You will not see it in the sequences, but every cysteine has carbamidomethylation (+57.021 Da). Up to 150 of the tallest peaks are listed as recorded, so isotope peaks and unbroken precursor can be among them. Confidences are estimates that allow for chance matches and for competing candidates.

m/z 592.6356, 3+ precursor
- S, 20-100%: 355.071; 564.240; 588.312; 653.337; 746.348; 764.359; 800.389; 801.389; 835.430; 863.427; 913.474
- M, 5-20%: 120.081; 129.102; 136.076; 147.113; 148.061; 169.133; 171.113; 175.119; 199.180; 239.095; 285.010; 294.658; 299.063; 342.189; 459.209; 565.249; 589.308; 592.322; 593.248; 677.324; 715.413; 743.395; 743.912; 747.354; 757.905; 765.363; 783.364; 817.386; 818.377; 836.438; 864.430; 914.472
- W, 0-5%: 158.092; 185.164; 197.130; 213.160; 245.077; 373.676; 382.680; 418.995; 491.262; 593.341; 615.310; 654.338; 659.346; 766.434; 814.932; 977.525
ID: RYEDISVLGQRPVDE
Reliability: 99%
Modified residues: none; Formula: C76H122N22O27; Calculated monoisotopic mass: 1774.8850 Da; Precursor error: -0.0 ppm; Bonds covered: 8 of 14; Source protein: Complex III subunit 9 (LOC101258330, A0A3Q7IZ93); Location: 58-72; Neutral mass: 1774.885 Da
Peak annotations: 148.061: y(1), 459.209: y(4), 615.310: y(5), 800.389: y(7), 913.474: y(8), 564.240: b(4), 677.324: b(5), 764.359: b(6), 382.680: b(6)(2+), 863.427: b(7), 659.346: b(11)(2+), 245.077: y(2)-H2O, 783.364: y(7)-NH3, 746.348: b(6)-H2O, 373.676: b(6)-H2O(2+), 835.430: a(7), 169.133: int(PV-CO), 171.113: int(LG), 185.164: int(VL-CO), 197.130: int(PV), 213.160: int(VL), 342.189: int(GQR), 136.076: imm. Y, 565.249: b(4)+i, 747.354: b(6)-H2O+i, 765.363: b(6)+i, 801.389: y(7)+i, 836.438: a(7)+i, 864.430: b(7)+i, 914.472: y(8)+i

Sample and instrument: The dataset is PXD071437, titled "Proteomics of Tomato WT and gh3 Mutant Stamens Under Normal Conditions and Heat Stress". Organism: Solanum lycopersicum. The sample: strain: Micro-Tom; material: stamens from 10 mm floral buds. Digestion was done with trypsin. Measured on Q Exactive.